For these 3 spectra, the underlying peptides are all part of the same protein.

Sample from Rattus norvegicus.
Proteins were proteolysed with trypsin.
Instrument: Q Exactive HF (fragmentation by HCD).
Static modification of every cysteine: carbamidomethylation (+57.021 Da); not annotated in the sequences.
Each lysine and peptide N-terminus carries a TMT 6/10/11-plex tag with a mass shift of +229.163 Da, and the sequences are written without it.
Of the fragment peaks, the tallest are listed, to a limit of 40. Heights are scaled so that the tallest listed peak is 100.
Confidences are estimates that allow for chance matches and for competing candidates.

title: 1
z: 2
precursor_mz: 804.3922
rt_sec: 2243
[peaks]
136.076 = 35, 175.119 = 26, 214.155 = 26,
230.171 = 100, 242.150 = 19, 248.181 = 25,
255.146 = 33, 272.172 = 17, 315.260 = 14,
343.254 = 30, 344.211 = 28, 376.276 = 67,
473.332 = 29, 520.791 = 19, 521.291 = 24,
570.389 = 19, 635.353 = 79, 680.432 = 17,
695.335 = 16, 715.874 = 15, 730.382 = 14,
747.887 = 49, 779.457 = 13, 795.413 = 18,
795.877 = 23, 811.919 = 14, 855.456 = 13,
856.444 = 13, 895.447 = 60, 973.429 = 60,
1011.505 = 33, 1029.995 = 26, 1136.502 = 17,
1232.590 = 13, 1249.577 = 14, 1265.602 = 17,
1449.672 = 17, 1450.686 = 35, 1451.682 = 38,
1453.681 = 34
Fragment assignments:
175.119,y1
272.172,y2
635.353,y5
344.211,b1
695.335,b4
973.429,b6
1136.502,b7
1249.577,b8
255.146,y2-NH3
795.877,parent-NH3^2
136.076,imm. Y
230.171,intact tag
Leading candidate: NMGYYDYISPR
Estimated probability: 0.99

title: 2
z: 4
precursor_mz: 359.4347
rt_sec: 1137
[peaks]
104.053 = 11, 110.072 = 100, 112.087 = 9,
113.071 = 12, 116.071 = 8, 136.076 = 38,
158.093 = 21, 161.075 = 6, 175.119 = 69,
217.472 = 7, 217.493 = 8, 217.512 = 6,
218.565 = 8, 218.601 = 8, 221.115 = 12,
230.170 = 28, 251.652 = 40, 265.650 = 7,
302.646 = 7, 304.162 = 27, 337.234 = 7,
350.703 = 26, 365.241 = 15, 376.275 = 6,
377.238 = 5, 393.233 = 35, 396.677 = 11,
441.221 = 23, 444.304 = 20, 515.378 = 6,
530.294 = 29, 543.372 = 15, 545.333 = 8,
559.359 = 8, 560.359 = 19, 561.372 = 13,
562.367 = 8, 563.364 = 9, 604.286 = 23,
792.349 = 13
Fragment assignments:
175.119,y1
304.162,y2
441.221,y3
221.115,y3^2
604.286,y4
302.646,y4^2
792.349,y6
396.677,y6^2
393.233,b1
530.294,b2
265.650,b2^2
350.703,b4^2
158.093,y1-NH3
365.241,a1
104.053,imm. M
110.072,imm. H
112.087,imm. R-NH3
136.076,imm. Y
230.170,intact tag
Leading candidate: YHLGMYHER
Estimated probability: 0.99

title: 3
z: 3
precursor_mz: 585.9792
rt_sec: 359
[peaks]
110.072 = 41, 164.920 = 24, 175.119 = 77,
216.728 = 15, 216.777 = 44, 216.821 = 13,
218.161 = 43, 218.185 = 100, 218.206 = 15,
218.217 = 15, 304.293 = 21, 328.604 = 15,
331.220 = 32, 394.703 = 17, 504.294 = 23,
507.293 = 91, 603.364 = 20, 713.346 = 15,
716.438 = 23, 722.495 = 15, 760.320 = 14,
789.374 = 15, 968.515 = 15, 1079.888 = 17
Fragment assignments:
175.119,y1
331.220,y2
394.703,y6^2
504.294,b2
603.364,b3
716.438,b4
968.515,b6
713.346,b10^2
110.072,imm. H
Leading candidate: HHVLHDQDVDRR
Estimated probability: 0.99

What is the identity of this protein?
2-oxoglutarate dehydrogenase-like, mitochondrial (Ogdhl, D3ZQD3).

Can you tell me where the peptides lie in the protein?
YHLGMYHER (336-344), HHVLHDQDVDRR (674-685), NMGYYDYISPR (948-958).

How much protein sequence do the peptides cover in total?
3% of the protein: 32 of 1010 residues.